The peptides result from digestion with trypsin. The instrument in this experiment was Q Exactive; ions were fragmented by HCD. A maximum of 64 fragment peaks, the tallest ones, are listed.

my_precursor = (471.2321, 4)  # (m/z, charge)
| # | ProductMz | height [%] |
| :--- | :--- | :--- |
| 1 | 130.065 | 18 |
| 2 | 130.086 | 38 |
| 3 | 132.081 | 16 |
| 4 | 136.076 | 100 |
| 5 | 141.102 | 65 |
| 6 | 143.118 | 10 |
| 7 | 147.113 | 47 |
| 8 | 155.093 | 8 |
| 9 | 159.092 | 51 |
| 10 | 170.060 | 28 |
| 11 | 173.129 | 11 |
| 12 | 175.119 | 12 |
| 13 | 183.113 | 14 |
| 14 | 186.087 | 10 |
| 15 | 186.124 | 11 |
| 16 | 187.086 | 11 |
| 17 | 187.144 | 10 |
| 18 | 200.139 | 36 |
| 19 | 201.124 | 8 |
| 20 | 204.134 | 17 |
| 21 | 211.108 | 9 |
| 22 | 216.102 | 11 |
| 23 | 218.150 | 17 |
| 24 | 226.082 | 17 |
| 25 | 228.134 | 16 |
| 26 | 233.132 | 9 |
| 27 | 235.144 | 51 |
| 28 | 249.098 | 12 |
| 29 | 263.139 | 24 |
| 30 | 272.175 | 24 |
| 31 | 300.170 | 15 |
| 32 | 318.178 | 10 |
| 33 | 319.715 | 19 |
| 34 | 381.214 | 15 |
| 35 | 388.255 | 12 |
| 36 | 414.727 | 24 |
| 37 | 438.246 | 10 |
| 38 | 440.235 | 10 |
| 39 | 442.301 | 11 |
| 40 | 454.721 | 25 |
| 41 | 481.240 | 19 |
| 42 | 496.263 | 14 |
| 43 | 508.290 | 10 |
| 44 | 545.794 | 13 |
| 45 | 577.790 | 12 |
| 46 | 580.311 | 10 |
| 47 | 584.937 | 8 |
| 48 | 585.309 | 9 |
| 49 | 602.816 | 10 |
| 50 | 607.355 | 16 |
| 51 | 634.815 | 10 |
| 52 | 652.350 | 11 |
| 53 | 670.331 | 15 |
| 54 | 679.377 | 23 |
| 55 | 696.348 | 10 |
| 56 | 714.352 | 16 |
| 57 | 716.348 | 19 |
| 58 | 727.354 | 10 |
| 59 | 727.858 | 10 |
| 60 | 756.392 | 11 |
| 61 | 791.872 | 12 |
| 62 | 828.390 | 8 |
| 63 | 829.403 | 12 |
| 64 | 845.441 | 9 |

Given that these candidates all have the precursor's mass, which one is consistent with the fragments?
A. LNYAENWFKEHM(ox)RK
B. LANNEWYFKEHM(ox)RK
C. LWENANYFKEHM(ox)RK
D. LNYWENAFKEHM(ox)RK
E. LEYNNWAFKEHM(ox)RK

Answer C: LWENANYFKEHM(ox)RK.

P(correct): 99%
What each peak is: 147.113 [y1]; 716.348 [y5]; 496.263 [y7^2]; 577.790 [y8^2]; 634.815 [y9^2]; 670.331 [y10^2]; 727.354 [y11^2]; 791.872 [y12^2]; 300.170 [b2]; 130.086 [y1-17]; 652.350 [y5-64]; 545.794 [y8-64^2]; 602.816 [y9-64^2]; 272.175 [a2]; 136.076 [Imm-Y]; 159.092 [Imm-W]; 727.858 [y11^2 iso1]